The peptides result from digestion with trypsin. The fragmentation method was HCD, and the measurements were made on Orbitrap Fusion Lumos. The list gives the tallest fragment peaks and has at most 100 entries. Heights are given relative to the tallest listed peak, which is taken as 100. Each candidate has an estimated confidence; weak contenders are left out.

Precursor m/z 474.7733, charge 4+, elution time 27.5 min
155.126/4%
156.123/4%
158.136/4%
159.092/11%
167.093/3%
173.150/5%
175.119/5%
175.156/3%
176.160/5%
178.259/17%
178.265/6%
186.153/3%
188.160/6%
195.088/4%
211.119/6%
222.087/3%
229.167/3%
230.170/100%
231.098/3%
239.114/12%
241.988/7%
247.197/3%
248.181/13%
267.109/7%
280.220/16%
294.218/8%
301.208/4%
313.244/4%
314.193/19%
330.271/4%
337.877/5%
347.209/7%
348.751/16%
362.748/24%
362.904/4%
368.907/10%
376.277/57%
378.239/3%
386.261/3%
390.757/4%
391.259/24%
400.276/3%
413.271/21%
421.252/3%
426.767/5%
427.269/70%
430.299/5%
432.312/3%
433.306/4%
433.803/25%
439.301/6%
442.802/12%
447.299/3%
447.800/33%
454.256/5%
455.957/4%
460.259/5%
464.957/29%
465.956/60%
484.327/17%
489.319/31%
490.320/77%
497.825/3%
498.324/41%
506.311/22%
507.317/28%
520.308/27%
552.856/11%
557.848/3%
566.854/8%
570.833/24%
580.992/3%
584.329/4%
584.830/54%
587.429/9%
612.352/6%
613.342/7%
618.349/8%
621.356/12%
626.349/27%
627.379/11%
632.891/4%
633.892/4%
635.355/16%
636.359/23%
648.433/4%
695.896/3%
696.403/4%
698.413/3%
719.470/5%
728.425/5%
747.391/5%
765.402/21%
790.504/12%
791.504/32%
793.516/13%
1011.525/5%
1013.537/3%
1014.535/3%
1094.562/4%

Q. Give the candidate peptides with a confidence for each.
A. (+229.16)-K(+229.16)HEWETHNK(+229.16), 0.99

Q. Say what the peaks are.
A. immonium W = 159.092; cleaved tag = 230.170; b1²⁺ = 294.218; y3²⁺ = 314.193; b4³⁺ = 347.209; b2²⁺ = 362.748; y1 = 376.277; b3²⁺ = 427.269; y2 = 490.320; b4²⁺ = 520.308; b5²⁺ = 584.830; b1 = 587.429; b6-H2O²⁺ = 626.349; y3 = 627.379; b6²⁺ = 635.355; y4 = 728.425